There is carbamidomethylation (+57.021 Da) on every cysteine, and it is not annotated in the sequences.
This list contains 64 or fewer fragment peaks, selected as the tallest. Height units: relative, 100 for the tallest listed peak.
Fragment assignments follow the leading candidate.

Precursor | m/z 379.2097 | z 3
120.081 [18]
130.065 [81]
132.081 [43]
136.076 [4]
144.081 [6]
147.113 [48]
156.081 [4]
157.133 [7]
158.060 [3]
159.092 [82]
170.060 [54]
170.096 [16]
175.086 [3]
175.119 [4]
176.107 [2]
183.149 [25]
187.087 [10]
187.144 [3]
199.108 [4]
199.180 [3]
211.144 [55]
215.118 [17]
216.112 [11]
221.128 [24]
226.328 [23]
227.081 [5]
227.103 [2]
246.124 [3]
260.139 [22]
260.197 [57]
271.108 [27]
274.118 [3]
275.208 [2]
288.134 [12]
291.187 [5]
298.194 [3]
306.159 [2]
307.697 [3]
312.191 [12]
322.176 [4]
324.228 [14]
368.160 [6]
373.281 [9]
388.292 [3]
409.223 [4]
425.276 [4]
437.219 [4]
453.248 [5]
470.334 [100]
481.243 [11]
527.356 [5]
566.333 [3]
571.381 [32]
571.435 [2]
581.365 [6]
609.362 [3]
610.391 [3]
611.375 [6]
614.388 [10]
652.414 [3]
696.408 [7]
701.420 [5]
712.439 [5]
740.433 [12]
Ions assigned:
Imm-F 120.081
y1+ 147.113
Imm-W 159.092
a2+ 221.128
y2+ 275.208
y5++ 307.697
y3+ 388.292
y5+ 614.388
y6+ 701.420
Peptide: TFWSPELKK, 0.95
Modifications: none
Formula: C55H82N12O14
Intensity explained: 20%
Bond coverage: 5 of 8
Residues whose order the peaks leave open: T1-W3, P5-E6

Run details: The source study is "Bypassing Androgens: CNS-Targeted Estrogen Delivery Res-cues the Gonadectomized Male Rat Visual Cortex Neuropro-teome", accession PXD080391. The specimen is from Rattus norvegicus. Recorded for this sample: strain: Brown Norway; material: visual cortex; treatment: orchiectomy. The digest was prepared with trypsin. Spectrometer: Orbitrap Exploris 480.